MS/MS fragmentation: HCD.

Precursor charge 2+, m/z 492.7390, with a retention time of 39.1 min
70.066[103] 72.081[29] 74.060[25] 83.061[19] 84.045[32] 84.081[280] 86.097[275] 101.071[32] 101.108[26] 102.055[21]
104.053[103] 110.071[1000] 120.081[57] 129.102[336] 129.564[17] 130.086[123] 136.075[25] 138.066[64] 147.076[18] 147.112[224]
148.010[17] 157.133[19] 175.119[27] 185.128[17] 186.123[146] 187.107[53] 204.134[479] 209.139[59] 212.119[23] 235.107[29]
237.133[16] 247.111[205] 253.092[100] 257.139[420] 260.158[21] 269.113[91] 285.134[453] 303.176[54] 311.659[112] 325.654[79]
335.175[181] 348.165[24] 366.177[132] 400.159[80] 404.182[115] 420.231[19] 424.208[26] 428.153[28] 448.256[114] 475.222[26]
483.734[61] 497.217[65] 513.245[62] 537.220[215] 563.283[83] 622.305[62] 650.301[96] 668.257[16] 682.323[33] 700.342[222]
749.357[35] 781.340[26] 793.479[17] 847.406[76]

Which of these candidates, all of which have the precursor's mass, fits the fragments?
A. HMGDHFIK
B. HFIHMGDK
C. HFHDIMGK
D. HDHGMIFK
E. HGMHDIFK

Answer C: HFHDIMGK.

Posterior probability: 99%
Peak identities:
m/z 84.081: K-NH3 immonium
m/z 86.097: L/I immonium
m/z 101.108: K immonium
m/z 104.053: M immonium
m/z 110.071: H immonium
m/z 120.081: F immonium
m/z 129.102: y1-H2O+
m/z 130.086: y1-NH3+
m/z 147.112: y1+
m/z 186.123: y2-H2O+
m/z 187.107: y2-NH3+
m/z 204.134: y2+
m/z 253.092: int. HD
m/z 257.139: a2+
m/z 269.113: b4++
m/z 285.134: b2+
m/z 325.654: b5++
m/z 335.175: y3+
m/z 366.177: int. HDI
m/z 400.159: int. FHD
m/z 404.182: b3-H2O+
m/z 424.208: y7++
m/z 448.256: y4+
m/z 483.734: precursor-H2O++
m/z 497.217: int. HDIM
m/z 513.245: int. FHDI
m/z 537.220: b4+
m/z 563.283: y5+
m/z 622.305: a5+
m/z 650.301: b5+
m/z 700.342: y6+
m/z 781.340: b6+
m/z 847.406: y7+